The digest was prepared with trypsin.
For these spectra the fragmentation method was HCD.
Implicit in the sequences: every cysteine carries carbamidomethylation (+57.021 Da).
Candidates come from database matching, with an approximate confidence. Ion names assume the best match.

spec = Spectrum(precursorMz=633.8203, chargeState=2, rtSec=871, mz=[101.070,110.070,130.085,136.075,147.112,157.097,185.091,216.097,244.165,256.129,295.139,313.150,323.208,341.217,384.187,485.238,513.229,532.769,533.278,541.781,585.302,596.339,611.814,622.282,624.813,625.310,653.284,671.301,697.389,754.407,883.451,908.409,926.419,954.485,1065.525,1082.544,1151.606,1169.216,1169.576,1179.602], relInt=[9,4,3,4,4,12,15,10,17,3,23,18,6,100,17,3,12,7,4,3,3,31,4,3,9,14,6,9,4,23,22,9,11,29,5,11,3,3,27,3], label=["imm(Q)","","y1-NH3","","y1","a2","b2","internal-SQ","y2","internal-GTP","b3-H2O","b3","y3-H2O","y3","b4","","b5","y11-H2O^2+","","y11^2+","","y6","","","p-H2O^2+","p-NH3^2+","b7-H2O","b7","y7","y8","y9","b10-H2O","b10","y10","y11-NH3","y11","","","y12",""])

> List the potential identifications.
PSQAEGTPGTPPK, confident

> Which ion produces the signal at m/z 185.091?
What appears at m/z 185.091 is b2, namely the first 2 residues (PS), charge 1+.

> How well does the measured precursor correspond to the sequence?
Using the theoretical m/z of 633.8199, one obtains an error of +0.7 ppm.